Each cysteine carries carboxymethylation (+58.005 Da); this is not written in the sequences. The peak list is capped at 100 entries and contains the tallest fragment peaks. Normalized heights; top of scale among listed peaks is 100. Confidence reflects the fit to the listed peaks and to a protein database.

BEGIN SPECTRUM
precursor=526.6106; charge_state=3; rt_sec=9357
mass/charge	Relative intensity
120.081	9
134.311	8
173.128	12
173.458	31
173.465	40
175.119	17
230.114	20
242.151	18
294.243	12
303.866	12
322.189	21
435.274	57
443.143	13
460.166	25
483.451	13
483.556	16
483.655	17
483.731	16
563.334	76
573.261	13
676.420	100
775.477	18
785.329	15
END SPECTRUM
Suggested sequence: TQDDIETVLQLFR - confident, 99%
Calculated monoisotopic mass: 1576.8097 Da
Precursor mass error: +0.2 ppm
Bonds covered: 9 of 12
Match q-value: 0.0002
Protein's organism: Homo sapiens
Order not shown by the fragments: T1-Q2, E6-T7
Peak annotations: {"175.119": "y1 +R", "322.189": "y2 +F", "435.274": "y3 +L", "563.334": "y4 +Q", "676.420": "y5 +L", "775.477": "y6 +V", "230.114": "b2 +TQ", "460.166": "b4 +DD", "573.261": "b5 +I", "443.143": "b4-NH3", "785.329": "b7-H2O", "242.151": "int. LQ", "120.081": "F immonium"}

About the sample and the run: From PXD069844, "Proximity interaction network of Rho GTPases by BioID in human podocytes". Sample species: Homo sapiens. The sample: material: immortalized podocytes, streptavidin pulldown; treatment: BioID bait Rac1; genotype: wild type. Protease: trypsin. Tandem mass spectra were obtained on Orbitrap Fusion.